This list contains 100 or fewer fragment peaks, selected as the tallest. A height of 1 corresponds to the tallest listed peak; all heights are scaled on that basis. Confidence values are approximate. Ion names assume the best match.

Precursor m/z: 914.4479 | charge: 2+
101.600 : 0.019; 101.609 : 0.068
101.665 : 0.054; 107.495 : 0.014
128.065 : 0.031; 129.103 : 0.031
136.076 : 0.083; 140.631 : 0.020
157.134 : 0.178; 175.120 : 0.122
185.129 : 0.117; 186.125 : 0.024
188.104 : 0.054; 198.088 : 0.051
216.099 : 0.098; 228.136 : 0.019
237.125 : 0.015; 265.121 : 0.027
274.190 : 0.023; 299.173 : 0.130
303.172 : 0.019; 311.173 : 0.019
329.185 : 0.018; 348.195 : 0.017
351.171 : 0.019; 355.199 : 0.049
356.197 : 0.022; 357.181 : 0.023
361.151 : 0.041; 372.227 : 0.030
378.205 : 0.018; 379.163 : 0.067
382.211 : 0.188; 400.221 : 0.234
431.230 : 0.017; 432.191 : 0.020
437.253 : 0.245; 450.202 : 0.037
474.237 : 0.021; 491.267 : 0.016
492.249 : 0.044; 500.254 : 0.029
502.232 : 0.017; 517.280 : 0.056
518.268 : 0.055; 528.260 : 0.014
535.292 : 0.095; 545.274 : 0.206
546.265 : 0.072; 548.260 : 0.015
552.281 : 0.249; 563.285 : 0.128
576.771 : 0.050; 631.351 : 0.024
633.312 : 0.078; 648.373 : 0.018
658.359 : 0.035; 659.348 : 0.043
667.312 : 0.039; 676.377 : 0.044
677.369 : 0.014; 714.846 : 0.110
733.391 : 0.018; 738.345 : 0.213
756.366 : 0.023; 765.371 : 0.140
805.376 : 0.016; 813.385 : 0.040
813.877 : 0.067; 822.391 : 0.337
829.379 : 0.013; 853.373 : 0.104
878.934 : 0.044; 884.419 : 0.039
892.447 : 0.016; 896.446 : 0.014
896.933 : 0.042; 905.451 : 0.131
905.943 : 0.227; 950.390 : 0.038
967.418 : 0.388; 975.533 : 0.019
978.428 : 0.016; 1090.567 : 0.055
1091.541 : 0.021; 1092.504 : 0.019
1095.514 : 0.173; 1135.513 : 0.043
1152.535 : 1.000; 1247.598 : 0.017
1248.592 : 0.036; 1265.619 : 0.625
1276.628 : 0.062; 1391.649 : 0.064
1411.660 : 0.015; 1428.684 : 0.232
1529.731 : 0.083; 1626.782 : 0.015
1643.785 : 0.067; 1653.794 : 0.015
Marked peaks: 1152.535 y10; 1265.619 y11; 967.418 y8; 822.391 y14++; 552.281 y4; 437.253 y3; 400.221 b4; 1428.684 y12; 905.943 precursor-NH3++; 738.345 y6; 545.274 b5-H2O; 382.211 b4-H2O; 157.134 a2; 1095.514 y9; 765.371 y13++; 905.451 precursor-H2O++; 299.173 b3; 563.285 b5; 175.120 y1; 185.129 b2; 714.846 y12++; 853.373 y7; 216.099 internal NT; 535.292 a5; 136.076 immonium Y; 1529.731 y13; 633.312 y11++; 1643.785 y14; 379.163 internal NTY; 813.877 y14-NH3++; 1391.649 b13; 1276.628 b12; 1090.567 b10; 188.104 internal NT-CO; 198.088 internal NT-H2O; 576.771 y10++; 492.249 internal INTY; 676.377 b6; 878.934 y15++; 659.348 b6-NH3; 1135.513 y10-NH3; 361.151 internal NTY-H2O; 813.385 y14-H2O++; 667.312 y5; 950.390 y8-NH3; 1248.592 y11-NH3; 658.359 b6-H2O; 372.227 a4; 265.121 internal TY; 186.125 internal GK; 274.190 y2; 756.366 y13-H2O++; 975.533 b9; 311.173 internal INT-H2O; 228.136 internal IN; 733.391 b7; 329.185 internal INT; 378.205 internal TYL; 648.373 a6; 237.125 internal TY-CO; 1411.660 y12-NH3; 1653.794 b15; 548.260 y9++
Interpretation: AINTYLGKNDADDYVR
Chance of being right: 0.90
Formula: C79H122N22O28
Theoretical neutral mass: 1826.8799 Da
Error: +0.7 ppm
Matched intensity: 88%
Bonds covered: 15 of 15
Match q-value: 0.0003
Source protein: Adenylyl-sulfate reductase subunit alpha (aprA, A0A4P6HRV0)
Cleavage: one end was not made by the enzyme

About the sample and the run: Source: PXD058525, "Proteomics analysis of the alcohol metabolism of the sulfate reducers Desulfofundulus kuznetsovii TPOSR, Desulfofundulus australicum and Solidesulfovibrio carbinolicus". Label-free proteomics of sulfate-reducing bacteria grown on different alcohols as electron donors, with lactate as a non-alcohol control, to identify the alcohol dehydrogenases and aldehyde oxidoreductases used. Desulfofundulus kuznetsovii TPOSR was grown on methanol, ethanol, propanediols, butanol, pentanol and heptanol, with and without cobalt and vitamin B12. Desulfofundulus australicum and Solidesulfovibrio carbinolicus were grown on methanol, ethanol and lactate, in biological triplicates. The sample: material: cells; genotype: wild type; treatment: electron donor: ethanol; dose: 20 mM; medium: sulfate basal medium with cobalt and vitamin B12; time: mid-exponential phase. The protease here was trypsin. The instrument was Orbitrap Exploris 480, and the fragmentation method was HCD.